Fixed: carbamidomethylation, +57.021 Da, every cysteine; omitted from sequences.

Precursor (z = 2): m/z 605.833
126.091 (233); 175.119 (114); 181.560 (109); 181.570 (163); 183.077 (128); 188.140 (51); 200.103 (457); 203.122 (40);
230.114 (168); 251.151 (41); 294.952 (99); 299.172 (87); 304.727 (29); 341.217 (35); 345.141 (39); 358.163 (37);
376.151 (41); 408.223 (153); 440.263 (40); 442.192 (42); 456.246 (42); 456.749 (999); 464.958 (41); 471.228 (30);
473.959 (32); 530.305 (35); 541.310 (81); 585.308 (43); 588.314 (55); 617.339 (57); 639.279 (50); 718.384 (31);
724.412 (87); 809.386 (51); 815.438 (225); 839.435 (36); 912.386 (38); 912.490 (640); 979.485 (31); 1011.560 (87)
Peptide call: AQVPPTSGQK(ac)R (confidence 99%)
PTMs: acetylation on K10; Theoretical neutral mass: 1209.6466 Da; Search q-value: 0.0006; Protein: U3 small nucleolar RNA-associated protein 20 (UTP20, P35194); Protein positions: 933-943; Protein's organism: Saccharomyces cerevisiae; Measured neutral mass: 1209.651 Da; Order not fixed by the main ion series: A1-Q2, G8-K10
Peaks accounted for: 456.75 (y8++), 912.49 (y8), 200.10 (b2), 126.09 (imm. K(ac)-NH3), 815.44 (y7), 408.22 (y7++), 183.08 (b2-NH3), 175.12 (y1), 299.17 (b3), 1011.56 (y9), 617.34 (y5), 530.31 (y4), 718.38 (y6)

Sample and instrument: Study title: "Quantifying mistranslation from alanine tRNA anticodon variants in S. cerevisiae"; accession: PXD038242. Sample source (organism): Saccharomyces cerevisiae. Conditions of this sample: material: cells; medium: medium lacking leucine and uracil. Protease: trypsin. MS instrument: Orbitrap Eclipse | fragmentation: HCD.